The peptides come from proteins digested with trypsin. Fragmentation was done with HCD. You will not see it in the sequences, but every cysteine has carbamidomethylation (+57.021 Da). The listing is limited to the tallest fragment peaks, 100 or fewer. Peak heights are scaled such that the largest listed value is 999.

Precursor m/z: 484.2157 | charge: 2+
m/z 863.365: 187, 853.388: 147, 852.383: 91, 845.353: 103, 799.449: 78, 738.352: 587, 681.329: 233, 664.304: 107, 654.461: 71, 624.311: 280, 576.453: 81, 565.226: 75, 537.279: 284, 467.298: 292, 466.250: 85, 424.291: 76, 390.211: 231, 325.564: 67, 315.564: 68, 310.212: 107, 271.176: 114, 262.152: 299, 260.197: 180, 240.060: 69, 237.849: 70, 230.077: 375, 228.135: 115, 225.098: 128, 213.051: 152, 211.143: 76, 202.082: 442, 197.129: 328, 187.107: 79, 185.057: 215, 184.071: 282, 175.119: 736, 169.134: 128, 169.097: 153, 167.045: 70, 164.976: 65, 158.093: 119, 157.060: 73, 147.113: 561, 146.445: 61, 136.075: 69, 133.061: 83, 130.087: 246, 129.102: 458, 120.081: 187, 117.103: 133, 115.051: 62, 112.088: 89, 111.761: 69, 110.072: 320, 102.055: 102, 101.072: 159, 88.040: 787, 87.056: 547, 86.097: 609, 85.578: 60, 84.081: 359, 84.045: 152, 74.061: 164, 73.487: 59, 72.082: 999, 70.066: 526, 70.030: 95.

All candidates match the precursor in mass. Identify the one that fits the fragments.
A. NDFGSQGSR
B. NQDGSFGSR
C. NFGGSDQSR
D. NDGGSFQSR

Selected: D, NDGGSFQSR. Tally of matched b and y ions: 5 for A, 4 for B, 4 for C and 9 for D.

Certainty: 99%
Assigned peaks:
Q-NH3 immonium	84.045
a(1)+	87.056
D immonium	88.040
Q immonium	101.072
R-NH3 immonium	112.088
F immonium	120.081
y(1)-NH3+	158.093
y(1)+	175.119
a(2)+	202.082
b(2)-NH3+	213.051
b(2)+	230.077
y(2)+	262.152
y(3)+	390.211
y(4)+	537.279
y(5)+	624.311
y(6)-NH3+	664.304
y(6)+	681.329
y(7)+	738.352
y(8)+	853.388